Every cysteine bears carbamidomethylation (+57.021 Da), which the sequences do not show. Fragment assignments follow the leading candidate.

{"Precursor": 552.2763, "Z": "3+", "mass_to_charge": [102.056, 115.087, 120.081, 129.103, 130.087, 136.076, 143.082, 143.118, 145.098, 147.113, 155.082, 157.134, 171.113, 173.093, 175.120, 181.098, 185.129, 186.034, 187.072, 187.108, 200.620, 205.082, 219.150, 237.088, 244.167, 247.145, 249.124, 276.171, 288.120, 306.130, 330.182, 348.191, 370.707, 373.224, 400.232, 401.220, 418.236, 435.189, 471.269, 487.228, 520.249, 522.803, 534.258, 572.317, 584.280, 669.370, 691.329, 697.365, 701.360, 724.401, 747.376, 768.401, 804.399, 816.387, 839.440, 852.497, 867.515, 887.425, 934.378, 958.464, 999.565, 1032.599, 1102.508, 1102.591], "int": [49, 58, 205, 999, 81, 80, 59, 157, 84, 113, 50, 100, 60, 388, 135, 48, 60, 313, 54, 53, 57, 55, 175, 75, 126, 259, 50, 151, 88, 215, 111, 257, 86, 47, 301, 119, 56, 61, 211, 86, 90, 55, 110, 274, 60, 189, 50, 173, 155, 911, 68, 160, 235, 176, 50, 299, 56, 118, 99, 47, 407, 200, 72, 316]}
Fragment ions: 175.12 [y1+ +R] | 400.23 [y3+ +PQ] | 200.62 [y3++] | 471.27 [y4+ +A] | 572.32 [y5+ +T] | 701.36 [y6+ +E] | 816.39 [y7+ +D] | 887.43 [y8+ +A] | 958.46 [y9+ +A] | 487.23 [b4+] | 584.28 [b5+ +P] | 697.37 [b6+ +L] | 768.40 [b7+ +A] | 839.44 [b8+ +A] | 669.37 [a6+] | 102.06 [E immonium]
Possible peptides:
1. SQRDPLAADETAPQR - 99%
Elemental formula: C67H111N23O26 | Calculated mass: 1653.8071 Da | Mass error: +0.0 ppm | Bonds covered: 10 of 14 | Precursor neutral mass: 1653.807 Da | Order not fixed by the main ion series: S1-D4, P13-Q14

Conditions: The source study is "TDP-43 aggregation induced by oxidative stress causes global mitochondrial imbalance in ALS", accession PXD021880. The sample derives from Mus musculus. Proteins were cut into peptides with trypsin. The instrument was Q Exactive HF. Where isotope peaks gave a fragment's charge, it was converted to its singly charged m/z.